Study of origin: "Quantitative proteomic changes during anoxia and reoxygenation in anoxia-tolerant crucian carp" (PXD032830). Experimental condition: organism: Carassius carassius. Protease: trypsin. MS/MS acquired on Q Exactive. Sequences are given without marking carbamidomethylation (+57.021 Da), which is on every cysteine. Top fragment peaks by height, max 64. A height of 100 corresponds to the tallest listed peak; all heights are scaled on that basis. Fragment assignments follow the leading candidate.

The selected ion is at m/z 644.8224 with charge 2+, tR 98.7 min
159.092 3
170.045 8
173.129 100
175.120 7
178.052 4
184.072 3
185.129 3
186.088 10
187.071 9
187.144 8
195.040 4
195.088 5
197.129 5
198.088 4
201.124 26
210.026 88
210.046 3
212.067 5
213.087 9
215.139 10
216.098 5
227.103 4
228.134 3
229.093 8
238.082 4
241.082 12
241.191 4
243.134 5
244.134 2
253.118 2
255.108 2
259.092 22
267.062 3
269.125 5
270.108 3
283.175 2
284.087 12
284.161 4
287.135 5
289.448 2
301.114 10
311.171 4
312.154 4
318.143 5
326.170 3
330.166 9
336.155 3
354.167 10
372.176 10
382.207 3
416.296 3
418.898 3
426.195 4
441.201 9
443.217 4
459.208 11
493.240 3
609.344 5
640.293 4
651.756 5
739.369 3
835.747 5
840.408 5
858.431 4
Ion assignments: 318.143 y3 +NNA, 201.124 b2 +SI, 330.166 b3 +E, 459.208 b4 +E, 858.431 b8, 186.088 y2-H2O, 187.071 y2-NH3, 301.114 y3-NH3, 312.154 b3-H2O, 441.201 b4-H2O, 739.369 b7-H2O, 840.408 b8-H2O, 173.129 a2, 269.125 int. ANT-H2O, 287.135 int. ANT, 354.167 int. IEE-H2O, 372.176 int. IEE, 443.217 int. EELA
First choice: SIEELANTLNNA
Certainty: 0.80
Alternatives: -